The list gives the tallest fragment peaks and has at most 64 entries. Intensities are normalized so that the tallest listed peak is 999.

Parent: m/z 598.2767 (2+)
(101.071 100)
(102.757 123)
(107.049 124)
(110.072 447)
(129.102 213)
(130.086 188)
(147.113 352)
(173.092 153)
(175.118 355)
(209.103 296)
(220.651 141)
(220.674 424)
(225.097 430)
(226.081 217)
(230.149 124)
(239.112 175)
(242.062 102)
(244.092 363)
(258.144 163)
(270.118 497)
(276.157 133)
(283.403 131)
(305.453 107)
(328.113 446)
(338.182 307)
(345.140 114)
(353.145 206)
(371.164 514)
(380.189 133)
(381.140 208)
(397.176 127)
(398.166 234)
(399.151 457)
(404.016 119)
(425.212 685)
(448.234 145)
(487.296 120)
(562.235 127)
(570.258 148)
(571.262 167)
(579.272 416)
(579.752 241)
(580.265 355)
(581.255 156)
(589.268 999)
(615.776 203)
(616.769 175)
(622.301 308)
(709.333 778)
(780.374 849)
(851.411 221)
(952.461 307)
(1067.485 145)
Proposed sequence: QDTAASSSTAEK
Assignment confidence: 0.99
PTMs: none
Elemental formula: C46H78N14O23
Calculated monoisotopic mass: 1194.5364 Da
Mass error: +2.0 ppm
Explained intensity: 47%
Bond coverage: 9 of 11
From protein: Ras-related protein RABE1d (RABE1D, Q9LZD4)
Protein positions: 198-209
Stretches of unproven order: T9-A10
Peak assignments: 147.113 (y1+), 276.157 (y2+), 448.234 (y4+), 622.301 (y6+), 709.333 (y7+), 780.374 (y8+), 851.411 (y9+), 952.461 (y10+), 1067.485 (y11+), 244.092 (b2+), 345.140 (b3+), 129.102 (y1-H2O+), 130.086 (y1-NH3+), 258.144 (y2-H2O+), 226.081 (b2-H2O+), 328.113 (b3-NH3+), 398.166 (b4-H2O+), 399.151 (b4-NH3+), 101.071 (a1+), 589.268 (precursor-H2O++), 173.092 (TA internal)

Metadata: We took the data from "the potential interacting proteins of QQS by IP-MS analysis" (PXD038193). The sample was obtained from Arabidopsis thaliana. The sample: material: anthers; time: flower stage 12-15; genotype: QQS overexpression (35S:QQS-Flag); extract: anti-FLAG immunoprecipitation. The proteins had been digested by trypsin. The measurements used LTQ as the mass spectrometer and HCD for fragmentation.